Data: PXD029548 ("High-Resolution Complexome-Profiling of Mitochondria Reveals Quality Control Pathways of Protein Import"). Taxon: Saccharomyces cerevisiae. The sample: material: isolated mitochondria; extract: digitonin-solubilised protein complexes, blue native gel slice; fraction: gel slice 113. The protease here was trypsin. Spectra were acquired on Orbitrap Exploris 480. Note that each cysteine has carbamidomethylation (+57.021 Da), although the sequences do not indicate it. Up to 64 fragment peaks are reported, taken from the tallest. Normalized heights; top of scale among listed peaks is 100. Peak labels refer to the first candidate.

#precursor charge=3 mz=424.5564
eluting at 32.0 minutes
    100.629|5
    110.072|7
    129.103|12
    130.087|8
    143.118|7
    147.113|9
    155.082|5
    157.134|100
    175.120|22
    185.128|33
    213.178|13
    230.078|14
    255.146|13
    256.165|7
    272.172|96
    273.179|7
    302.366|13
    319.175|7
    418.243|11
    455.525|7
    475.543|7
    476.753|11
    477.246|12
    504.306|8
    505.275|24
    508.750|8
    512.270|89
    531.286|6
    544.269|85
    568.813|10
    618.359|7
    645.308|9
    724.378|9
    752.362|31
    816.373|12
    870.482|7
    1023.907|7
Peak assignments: 175.120 y1; 272.172 y2; 645.308 y5; 508.750 y8²⁺; 544.269 y9²⁺; 185.128 b2; 256.165 b3; 255.146 y2-NH3; 476.753 y8-CH4SO²⁺; 512.270 y9-CH4SO²⁺; 157.134 a2
Possible sequences:
1. ALANTRPM(ox)EPR	0.99
Modified residues: oxidation on M8; Molecular formula: C52H90N18O17S; Matched intensity: 64%; Cleavages seen: 5 of 10; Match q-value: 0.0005; Source protein: Ubiquinone biosynthesis protein COQ4, mitochondrial (COQ4, O13525); Taxon: Saccharomyces cerevisiae; Measured neutral mass: 1270.647 Da